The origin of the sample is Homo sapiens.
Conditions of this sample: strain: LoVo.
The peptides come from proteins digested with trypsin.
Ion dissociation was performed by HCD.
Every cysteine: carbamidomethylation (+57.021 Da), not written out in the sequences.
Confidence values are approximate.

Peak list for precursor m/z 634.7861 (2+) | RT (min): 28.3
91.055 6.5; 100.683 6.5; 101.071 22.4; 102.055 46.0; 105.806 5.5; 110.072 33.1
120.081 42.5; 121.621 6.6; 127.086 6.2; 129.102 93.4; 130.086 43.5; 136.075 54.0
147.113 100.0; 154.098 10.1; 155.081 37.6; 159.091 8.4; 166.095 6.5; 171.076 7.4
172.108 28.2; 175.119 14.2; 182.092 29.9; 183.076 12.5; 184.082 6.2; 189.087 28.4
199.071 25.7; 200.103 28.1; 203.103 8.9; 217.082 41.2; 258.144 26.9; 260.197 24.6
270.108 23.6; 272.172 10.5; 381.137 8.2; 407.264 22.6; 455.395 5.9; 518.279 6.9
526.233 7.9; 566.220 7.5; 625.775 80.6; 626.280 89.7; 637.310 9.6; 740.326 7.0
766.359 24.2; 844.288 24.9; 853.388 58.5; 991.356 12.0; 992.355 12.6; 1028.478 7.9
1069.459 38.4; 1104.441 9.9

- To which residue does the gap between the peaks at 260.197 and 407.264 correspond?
  The observed gap, 147.067, agrees with the residue mass of phenylalanine (F), 147.068.

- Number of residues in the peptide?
  Peptide length = 11 residues.

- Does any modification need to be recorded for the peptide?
  No reportable modification.

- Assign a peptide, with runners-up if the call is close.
    QASESEDDFIK [99%]

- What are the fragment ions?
  m/z 101.071: a1
m/z 102.055: imm. E
m/z 120.081: imm. F
m/z 129.102: y1-H2O
m/z 130.086: y1-NH3
m/z 147.113: y1
m/z 172.108: a2
m/z 182.092: b2-H2O
m/z 183.076: b2-NH3
m/z 189.087: SE-CO internal
m/z 199.071: SE-H2O internal
m/z 200.103: b2
m/z 217.082: SE internal
m/z 260.197: y2
m/z 270.108: b3-NH3
m/z 407.264: y3
m/z 526.233: y9-H2O(2+)
m/z 625.775: parent-H2O(2+)
m/z 626.280: parent-NH3(2+)
m/z 637.310: y5
m/z 766.359: y6
m/z 844.288: b8-H2O
m/z 853.388: y7
m/z 991.356: b9-H2O
m/z 992.355: b9-NH3
m/z 1069.459: y9
m/z 1104.441: b10-H2O

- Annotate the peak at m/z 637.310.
  You are looking at y5 at m/z 637.310, which corresponds to the last 5 residues (DDFIK), charge 1+.